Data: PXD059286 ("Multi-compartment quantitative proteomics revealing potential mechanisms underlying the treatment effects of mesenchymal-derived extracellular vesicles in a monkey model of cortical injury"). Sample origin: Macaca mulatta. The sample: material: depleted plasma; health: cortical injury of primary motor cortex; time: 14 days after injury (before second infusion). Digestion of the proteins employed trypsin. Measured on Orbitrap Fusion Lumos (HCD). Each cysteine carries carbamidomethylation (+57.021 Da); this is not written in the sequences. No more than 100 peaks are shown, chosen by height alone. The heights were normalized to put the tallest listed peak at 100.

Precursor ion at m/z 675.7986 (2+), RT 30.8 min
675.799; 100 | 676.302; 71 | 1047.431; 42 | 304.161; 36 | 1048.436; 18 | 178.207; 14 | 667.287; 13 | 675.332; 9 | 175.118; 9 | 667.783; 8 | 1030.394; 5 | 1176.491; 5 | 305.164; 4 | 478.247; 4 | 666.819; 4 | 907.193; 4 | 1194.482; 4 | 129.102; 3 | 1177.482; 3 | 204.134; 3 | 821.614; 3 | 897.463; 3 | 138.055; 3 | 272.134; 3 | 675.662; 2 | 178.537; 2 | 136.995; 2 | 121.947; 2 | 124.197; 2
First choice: RDNCCILDER
Confidence: 0.85
Modified residues: only the fixed ones
Elemental formula: C51H87N19O20S2
Precursor error: +0.8 ppm
Share of listed intensity explained: 81%
Bond coverage: 4 of 9
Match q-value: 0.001
Precursor neutral mass: 1349.583 Da
Peptide ends: one end was not made by the enzyme
Stretches of unproven order: N3-D8
Ion assignments: y1 (175.12); y2 (304.16); y9 (1194.48); b2 (272.13); b8 (1047.43); p-NH3^2+ (667.29); p^2+ (675.80); y2 isotope (305.16); p-NH3^2+ isotope (667.78); p^2+ isotope (676.30); b8 isotope (1048.44)